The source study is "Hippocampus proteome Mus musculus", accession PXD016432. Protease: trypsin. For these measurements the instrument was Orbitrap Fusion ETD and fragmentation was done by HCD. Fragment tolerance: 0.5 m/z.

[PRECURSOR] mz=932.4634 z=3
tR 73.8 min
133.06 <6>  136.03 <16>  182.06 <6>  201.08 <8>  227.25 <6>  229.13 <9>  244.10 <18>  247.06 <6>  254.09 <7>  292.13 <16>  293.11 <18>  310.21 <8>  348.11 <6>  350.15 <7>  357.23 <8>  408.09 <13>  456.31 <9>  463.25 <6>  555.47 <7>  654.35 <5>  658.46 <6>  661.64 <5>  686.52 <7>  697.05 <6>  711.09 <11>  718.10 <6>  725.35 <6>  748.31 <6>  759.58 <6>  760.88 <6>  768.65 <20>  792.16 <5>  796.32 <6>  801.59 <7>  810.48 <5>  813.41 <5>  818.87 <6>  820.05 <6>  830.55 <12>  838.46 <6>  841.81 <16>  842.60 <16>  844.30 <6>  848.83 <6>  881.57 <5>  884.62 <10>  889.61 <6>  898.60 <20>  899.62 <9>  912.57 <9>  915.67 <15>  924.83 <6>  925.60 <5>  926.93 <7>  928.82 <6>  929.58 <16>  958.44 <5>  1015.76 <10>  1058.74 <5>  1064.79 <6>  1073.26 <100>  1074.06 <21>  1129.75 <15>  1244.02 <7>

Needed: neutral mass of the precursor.
With 1.00728 as the proton mass, (m/z − 1.00728) × 3 = 2794.368 Da.

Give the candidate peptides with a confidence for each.
RPWFAGDKVTYVDFLAYDILDQY
Conf.: 0.99
Also possible: none

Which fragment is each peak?
136.03 immonium Y | 182.06 y1 | 254.09 b2 | 292.13 y2-H2O | 293.11 y2-NH3 | 310.21 y2 | 658.46 b5 | 661.64 b11++ | 711.09 b12++ | 768.65 b13++ | 813.41 b7-NH3 | 830.55 b7 | 841.81 b14++ | 898.60 b15++ | 912.57 y7-NH3 | 929.58 y7 | 958.44 b8 | 1015.76 b17++ | 1073.26 b18++ | 1129.75 b19++ | 1244.02 b21++

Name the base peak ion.
m/z 1073.26 is assigned as b18++, that is, the first 18 residues (RPWFAGDKVTYVDFLAYD), charge 2+.